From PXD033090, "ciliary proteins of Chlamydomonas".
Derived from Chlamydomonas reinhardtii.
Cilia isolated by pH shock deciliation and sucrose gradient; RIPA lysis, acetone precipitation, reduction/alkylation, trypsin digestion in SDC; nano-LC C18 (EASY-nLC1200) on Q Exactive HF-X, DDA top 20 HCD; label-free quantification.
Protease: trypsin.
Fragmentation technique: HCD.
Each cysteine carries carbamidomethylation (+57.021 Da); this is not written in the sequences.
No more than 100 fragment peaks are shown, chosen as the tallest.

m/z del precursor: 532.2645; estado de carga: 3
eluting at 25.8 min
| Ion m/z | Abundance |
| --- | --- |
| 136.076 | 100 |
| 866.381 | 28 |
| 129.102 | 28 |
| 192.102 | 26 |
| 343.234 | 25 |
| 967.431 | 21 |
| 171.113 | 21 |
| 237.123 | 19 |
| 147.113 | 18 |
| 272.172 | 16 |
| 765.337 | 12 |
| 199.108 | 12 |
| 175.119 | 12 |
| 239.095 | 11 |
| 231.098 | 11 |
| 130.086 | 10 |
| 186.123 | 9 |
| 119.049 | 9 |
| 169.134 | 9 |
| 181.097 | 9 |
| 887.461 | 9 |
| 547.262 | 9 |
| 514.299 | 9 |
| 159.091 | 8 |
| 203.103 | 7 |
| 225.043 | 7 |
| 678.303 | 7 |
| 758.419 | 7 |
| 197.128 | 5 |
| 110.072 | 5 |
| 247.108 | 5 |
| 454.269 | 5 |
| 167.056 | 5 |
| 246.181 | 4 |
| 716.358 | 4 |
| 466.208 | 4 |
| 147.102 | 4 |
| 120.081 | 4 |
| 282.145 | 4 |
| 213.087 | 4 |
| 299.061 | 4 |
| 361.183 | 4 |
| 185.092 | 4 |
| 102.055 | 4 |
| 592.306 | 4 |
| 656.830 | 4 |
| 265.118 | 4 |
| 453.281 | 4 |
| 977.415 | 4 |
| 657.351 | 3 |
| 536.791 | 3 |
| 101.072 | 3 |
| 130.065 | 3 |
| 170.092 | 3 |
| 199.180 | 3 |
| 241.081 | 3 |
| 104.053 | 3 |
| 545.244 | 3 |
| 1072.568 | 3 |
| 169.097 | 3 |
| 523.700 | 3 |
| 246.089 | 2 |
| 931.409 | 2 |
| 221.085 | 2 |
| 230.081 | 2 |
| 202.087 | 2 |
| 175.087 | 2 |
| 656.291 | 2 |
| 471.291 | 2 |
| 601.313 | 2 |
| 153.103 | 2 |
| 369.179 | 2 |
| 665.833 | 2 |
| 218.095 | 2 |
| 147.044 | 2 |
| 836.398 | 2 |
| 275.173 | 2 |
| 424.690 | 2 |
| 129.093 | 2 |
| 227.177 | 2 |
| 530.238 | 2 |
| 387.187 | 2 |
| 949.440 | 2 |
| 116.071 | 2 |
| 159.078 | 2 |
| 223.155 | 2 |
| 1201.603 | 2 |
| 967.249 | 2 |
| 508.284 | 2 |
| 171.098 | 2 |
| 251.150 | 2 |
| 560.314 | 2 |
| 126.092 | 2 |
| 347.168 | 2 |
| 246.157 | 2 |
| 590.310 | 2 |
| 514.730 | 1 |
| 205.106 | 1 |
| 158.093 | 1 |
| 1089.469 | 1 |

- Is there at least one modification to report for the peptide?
  No modification to report.

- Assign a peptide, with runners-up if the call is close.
  YTEEGKETWQPVK
Chance of being right: 99%
Close rivals: nothing close

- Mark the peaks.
  101.072 (imm. Q) | 102.055 (imm. E) | 129.102 (y1-18) | 130.086 (y1-17) | 136.076 (imm. Y) | 147.113 (y1) | 159.091 (imm. W) | 237.123 (a2) | 246.181 (y2) | 247.108 (b2-18) | 265.118 (b2) | 343.234 (y3) | 453.281 (y4-18) | 454.269 (y4-17) | 471.291 (y4) | 508.284 (y8^2) | 536.791 (y9^2) | 592.306 (y10-18^2) | 601.313 (y10^2) | 656.830 (y11-18^2) | 665.833 (y11^2) | 716.358 (y12^2) | 758.419 (y6) | 887.461 (y7) | 1072.568 (y9)